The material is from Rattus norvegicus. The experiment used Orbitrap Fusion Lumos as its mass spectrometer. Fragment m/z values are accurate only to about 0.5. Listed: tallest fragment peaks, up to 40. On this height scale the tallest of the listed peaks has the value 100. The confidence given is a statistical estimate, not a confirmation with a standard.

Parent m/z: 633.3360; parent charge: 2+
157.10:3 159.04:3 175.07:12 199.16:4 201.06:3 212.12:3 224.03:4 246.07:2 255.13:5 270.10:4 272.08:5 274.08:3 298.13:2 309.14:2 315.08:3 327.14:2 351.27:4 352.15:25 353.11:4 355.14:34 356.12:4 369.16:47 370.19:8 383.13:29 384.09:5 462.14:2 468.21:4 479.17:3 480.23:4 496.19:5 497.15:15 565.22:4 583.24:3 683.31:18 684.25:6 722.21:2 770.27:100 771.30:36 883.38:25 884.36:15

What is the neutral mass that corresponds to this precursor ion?
1264.657 Da, calculated as (m/z − 1.00728) × 2.

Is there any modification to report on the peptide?
The answer is yes: ammonia loss on the N-terminus.

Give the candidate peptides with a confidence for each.
1. [Ammonia-loss]-QSALISWQPPR, probability 99%

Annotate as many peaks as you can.
- 157.10: y(1)-H2O
- 159.04: imm W
- 175.07: y(1)
- 199.16: b(2)
- 255.13: y(2)-NH3
- 270.10: b(3)
- 272.08: y(2)
- 352.15: y(3)-NH3
- 353.11: y(3)-NH3 M+1
- 355.14: a(4)
- 369.16: y(3)
- 370.19: y(3) M+1
- 383.13: b(4)
- 384.09: b(4) M+1
- 468.21: a(5)
- 480.23: y(4)-NH3
- 496.19: b(5)
- 497.15: y(4)
- 565.22: b(6)-H2O
- 583.24: b(6)
- 683.31: y(5)
- 684.25: y(5) M+1
- 770.27: y(6)
- 771.30: y(6) M+1
- 883.38: y(7)
- 884.36: y(7) M+1

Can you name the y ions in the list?
y1, y2, y3, y4, y5, y6 and y7.